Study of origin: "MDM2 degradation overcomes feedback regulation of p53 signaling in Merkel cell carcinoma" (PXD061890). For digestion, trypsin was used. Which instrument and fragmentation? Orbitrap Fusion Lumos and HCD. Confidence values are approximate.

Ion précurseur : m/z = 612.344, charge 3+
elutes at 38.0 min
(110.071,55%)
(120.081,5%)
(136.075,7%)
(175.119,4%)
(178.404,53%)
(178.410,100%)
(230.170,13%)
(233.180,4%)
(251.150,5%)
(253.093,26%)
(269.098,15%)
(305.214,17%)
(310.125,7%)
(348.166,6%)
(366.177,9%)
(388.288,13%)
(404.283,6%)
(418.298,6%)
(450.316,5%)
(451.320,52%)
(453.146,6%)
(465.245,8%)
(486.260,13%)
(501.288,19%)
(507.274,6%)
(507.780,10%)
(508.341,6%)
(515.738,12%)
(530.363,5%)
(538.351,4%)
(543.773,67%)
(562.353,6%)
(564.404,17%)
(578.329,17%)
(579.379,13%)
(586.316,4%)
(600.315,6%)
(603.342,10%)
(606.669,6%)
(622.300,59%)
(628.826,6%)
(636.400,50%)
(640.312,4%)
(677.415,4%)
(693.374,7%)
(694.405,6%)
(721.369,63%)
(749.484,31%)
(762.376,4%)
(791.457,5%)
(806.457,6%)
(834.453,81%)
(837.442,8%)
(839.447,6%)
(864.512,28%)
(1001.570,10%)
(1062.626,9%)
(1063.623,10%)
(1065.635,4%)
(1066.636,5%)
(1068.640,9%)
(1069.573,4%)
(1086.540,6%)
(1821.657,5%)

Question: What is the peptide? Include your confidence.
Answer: (tmtpro)-SDDVLHDLGQK(tmtpro)
Certainty: 0.99
Other contenders: none close

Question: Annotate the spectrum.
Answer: 451.320 -> y1, 579.379 -> y2, 636.400 -> y3, 749.484 -> y4, 864.512 -> y5, 1001.570 -> y6, 501.288 -> y6++, 507.274 -> b2, 622.300 -> b3, 721.369 -> b4, 834.453 -> b5, 486.260 -> b6++, 1086.540 -> b7, 543.773 -> b7++, 600.315 -> b8++, 628.826 -> b9++, 562.353 -> y2-NH3, 693.374 -> a4, 806.457 -> a5, 606.669 -> precursor-NH3+++, 251.150 -> internal LH, 253.093 -> internal HD, 366.177 -> internal LHD, 465.245 -> internal DVLH, 110.071 -> imm H, 305.214 -> cleaved tag